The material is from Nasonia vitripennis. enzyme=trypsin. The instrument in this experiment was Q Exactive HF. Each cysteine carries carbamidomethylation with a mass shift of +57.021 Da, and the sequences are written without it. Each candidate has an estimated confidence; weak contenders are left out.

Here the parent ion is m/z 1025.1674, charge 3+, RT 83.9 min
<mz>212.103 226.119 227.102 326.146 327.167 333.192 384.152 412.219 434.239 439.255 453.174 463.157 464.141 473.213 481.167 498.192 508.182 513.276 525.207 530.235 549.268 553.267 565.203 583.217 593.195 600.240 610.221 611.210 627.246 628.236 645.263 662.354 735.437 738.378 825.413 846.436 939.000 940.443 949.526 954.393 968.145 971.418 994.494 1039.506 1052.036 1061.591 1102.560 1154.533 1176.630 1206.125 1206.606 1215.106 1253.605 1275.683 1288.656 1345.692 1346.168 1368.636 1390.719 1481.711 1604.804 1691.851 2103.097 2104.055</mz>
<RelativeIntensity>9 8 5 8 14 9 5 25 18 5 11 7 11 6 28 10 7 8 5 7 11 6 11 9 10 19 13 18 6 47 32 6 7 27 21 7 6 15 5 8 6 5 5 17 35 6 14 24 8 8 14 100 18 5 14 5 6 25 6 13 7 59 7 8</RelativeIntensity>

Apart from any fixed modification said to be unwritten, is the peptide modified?
Negative.

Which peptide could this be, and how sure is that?
DGPNNFPQTPEGKPLLDVDVDYLDTWK
Certainty: confident, 99%

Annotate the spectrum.
212.10: PN internal, 226.12: PQ internal, 227.10: PE internal, 326.15: PNN internal, 327.17: PQT internal, 333.19: y2, 384.15: b4, 412.22: PEGK internal, 434.24: y3, 439.26: PLLD internal, 473.21: PNNF internal, 481.17: b5-17, 498.19: b5, 549.27: y4, 627.25: b6-18, 628.24: b6-17, 645.26: b6, 662.35: y5, 825.41: y6, 846.44: y14^2+, 939.00: y16^2+, 940.44: y7, 954.39: b9-17, 971.42: b9, 994.49: y17-18^2+, 1039.51: y8, 1052.04: y18^2+, 1102.56: y19^2+, 1154.53: y9, 1206.13: y21-18^2+, 1206.61: y21-17^2+, 1215.11: y21^2+, 1253.61: y10, 1288.66: y22^2+, 1345.69: y23^2+, 1368.64: y11, 1481.71: y12, 1691.85: y14, 2103.10: y18

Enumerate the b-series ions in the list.
b4, b5, b6 and b9.

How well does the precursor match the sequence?
The calculated value is m/z 1025.1645, and the resulting error is +2.8 ppm.